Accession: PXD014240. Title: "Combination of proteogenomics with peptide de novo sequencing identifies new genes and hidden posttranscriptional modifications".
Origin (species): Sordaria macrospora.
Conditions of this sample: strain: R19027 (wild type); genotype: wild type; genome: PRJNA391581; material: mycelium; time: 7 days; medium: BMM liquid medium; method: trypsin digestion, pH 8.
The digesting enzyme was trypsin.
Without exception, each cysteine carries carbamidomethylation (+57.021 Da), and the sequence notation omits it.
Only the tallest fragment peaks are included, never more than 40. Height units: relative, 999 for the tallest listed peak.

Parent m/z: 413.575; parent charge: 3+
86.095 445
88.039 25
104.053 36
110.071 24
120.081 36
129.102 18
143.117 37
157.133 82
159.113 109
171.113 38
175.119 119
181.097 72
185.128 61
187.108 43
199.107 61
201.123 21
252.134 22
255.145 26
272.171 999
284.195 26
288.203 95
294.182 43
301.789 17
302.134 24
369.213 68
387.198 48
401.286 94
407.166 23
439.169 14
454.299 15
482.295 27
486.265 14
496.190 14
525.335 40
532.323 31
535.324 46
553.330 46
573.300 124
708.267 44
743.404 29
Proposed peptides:
1. LAPTIGISVDPR (near certain, 99%)
Theoretical neutral mass: 1237.7030 Da | Bonds covered: 8 of 11 | Protein match: 60S ribosomal protein L13 (SMACR_12601, A0A8S8ZXY5) | Protein positions: 89-100 | Protein's organism: Sordaria macrospora | Cleavage: one end was not made by the enzyme | Residues the ladder does not order: L1-A2, P3-I5
Fragment ions:
- 86.10: immonium L/I
- 88.04: immonium D
- 143.12: internal IG-28
- 157.13: a2
- 159.11: internal SV-28
- 171.11: internal IG
- 175.12: y1
- 181.10: internal PT-18
- 185.13: b2
- 187.11: internal SV
- 199.11: internal PT
- 201.12: internal IS
- 255.15: y2-17
- 272.17: y2
- 284.20: internal IGI
- 302.13: internal SVD
- 369.21: internal PTIG
- 387.20: y3
- 482.30: internal PTIGI
- 486.27: y4
- 525.34: a6
- 535.32: b6-18
- 553.33: b6
- 573.30: y5
- 743.40: y7